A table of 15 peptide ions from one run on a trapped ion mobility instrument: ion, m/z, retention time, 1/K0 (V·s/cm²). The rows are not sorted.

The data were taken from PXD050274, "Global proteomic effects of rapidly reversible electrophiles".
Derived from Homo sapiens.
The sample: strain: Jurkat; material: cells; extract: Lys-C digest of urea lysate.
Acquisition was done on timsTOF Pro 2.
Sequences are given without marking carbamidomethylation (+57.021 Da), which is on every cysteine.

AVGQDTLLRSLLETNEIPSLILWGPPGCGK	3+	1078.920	54.5	1.075
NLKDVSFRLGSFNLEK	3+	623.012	35.7	0.879
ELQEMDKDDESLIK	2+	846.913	27.3	1.075
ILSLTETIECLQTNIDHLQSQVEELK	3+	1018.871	56.5	1.073
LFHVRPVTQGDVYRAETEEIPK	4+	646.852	30.1	0.989
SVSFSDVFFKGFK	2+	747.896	41.8	1.042
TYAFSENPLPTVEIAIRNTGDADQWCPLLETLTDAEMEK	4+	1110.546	55.0	1.031
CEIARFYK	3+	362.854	23.9	0.703
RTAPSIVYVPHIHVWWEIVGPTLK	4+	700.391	42.7	0.947
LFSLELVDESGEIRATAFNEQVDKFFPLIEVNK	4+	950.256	51.9	1.151
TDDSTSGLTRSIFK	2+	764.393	30.0	1.070
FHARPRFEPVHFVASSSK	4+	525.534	23.5	0.879
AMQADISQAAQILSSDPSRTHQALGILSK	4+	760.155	39.8	1.002
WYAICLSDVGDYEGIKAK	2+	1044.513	39.0	1.220
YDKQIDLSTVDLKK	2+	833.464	26.9	1.120